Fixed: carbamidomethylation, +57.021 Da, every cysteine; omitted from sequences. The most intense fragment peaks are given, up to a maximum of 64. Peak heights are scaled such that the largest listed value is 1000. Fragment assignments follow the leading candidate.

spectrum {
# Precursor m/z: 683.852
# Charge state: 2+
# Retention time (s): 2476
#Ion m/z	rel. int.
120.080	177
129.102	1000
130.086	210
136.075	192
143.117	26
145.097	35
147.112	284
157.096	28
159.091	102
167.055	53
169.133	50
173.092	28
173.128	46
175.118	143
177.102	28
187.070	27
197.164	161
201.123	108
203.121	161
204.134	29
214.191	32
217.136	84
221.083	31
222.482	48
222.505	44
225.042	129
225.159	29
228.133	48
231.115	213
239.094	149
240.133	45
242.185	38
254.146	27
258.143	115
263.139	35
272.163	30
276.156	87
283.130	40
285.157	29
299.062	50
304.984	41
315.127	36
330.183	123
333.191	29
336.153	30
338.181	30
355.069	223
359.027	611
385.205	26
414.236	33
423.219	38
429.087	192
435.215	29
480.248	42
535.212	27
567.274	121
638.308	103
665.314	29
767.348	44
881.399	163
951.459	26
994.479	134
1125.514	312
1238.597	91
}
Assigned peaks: 147.112 y1 | 276.156 y2 | 423.219 y3 | 480.248 y4 | 567.274 y5 | 638.308 y6 | 767.348 y7 | 881.399 y8 | 994.479 y9 | 1125.514 y10 | 1238.597 y11 | 242.185 b2 | 129.102 y1-H2O | 130.086 y1-NH3 | 258.143 y2-H2O | 225.159 b2-NH3 | 214.191 a2 | 315.127 int(NEA) | 120.080 imm(F)
Peptide: KIMLNEASGFEK
Conf.: 99%
Mods: none; Taxon: Mus musculus; Order not shown by the fragments: none

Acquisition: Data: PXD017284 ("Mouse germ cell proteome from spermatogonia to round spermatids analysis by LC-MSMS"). Biological source: Mus musculus. The sample: material: male germ cells; fraction: fraction 2. Digestion: trypsin. MS/MS on Q Exactive HF, fragmentation by HCD.